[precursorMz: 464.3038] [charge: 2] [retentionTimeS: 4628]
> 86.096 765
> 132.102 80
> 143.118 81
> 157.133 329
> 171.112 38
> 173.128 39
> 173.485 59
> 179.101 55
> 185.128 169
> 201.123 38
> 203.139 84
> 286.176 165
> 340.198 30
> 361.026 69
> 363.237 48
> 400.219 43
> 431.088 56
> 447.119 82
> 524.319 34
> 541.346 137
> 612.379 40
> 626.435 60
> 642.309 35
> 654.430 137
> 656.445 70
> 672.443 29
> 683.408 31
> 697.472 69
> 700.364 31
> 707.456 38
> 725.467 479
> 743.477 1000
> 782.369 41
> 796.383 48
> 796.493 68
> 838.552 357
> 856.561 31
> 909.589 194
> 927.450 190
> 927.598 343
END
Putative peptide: ALSLRLALA - very high, 99%
Modifications: none; Theoretical neutral mass: 926.5913 Da; Mass error: +1.9 ppm; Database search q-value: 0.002; Observed mass: 926.593 Da
What each peak is: 203.139 [y2 +LA] | 656.445 [y6] | 743.477 [y7 +S] | 856.561 [y8 +L] | 185.128 [b2 +AL] | 541.346 [b5 +SLR] | 654.430 [b6 +L] | 725.467 [b7 +A] | 363.237 [b7++] | 838.552 [b8 +L] | 524.319 [b5-NH3] | 707.456 [b7-H2O] | 157.133 [a2] | 626.435 [a6] | 697.472 [a7] | 927.598 [parent] | 173.128 [LS-CO internal] | 201.123 [LS internal] | 86.096 [L/I immonium]

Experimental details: The sample derives from Homo sapiens. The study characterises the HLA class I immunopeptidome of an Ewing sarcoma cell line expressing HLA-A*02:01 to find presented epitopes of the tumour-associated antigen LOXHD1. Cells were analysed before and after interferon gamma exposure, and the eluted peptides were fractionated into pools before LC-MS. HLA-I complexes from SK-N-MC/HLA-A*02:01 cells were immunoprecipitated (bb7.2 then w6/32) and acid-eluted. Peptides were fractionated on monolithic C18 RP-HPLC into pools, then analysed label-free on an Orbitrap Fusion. Sample details: run type: fraction series; strain: SK-N-MC expressing HLA-A*02:01; material: cells; health: Ewing sarcoma; treatment: untreated; extract: HLA class I peptides (bb7.2 immunoprecipitation); fraction: 10. Protease digestion: not performed. Which instrument? Orbitrap Fusion.